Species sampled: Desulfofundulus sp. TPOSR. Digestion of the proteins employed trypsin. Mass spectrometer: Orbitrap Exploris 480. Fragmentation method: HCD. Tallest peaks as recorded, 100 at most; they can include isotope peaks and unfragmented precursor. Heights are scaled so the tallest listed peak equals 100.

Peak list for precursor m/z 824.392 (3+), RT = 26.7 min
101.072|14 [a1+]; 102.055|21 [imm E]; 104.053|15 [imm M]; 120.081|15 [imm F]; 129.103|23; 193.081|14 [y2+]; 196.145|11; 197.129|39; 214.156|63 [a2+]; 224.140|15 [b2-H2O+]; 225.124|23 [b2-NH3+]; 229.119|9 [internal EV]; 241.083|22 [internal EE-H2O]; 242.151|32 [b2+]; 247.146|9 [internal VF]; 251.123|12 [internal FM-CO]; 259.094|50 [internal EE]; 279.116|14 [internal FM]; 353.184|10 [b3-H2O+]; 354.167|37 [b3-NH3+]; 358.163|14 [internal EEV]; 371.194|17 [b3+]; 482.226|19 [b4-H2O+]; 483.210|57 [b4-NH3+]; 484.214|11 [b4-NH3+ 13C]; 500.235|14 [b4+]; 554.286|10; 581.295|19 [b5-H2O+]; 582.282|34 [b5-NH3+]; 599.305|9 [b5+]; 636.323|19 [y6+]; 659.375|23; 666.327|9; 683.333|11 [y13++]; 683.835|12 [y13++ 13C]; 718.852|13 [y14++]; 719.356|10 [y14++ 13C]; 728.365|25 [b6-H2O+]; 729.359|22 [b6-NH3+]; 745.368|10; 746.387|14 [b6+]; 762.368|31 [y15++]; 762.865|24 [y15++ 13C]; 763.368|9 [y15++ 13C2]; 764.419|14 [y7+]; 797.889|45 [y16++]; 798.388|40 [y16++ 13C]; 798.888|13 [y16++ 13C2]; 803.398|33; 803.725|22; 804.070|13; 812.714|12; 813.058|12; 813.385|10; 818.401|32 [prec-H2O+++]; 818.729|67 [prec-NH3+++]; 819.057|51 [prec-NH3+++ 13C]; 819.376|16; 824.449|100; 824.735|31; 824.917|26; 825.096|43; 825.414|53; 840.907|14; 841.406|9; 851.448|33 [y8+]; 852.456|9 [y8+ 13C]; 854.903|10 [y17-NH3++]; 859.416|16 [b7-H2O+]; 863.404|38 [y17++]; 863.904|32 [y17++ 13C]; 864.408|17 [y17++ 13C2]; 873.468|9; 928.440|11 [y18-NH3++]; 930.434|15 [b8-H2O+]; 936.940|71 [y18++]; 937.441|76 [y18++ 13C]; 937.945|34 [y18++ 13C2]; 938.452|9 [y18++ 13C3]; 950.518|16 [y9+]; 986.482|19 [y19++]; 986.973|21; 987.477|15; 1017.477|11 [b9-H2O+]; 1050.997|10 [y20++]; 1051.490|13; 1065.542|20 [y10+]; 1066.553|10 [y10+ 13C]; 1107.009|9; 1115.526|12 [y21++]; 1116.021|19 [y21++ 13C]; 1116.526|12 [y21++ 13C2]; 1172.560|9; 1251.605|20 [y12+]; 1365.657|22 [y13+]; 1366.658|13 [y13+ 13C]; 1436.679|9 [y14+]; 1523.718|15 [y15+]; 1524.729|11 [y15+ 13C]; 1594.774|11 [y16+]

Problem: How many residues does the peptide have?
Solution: It has 23 residues.

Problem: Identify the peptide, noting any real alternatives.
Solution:
- QLEEVFMASANGEDVSKSKEVSS - confident, 99%

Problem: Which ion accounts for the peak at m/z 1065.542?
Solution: The identity of the m/z 1065.542 peak is y10+: the last 10 residues (DVSKSKEVSS), charge 1+.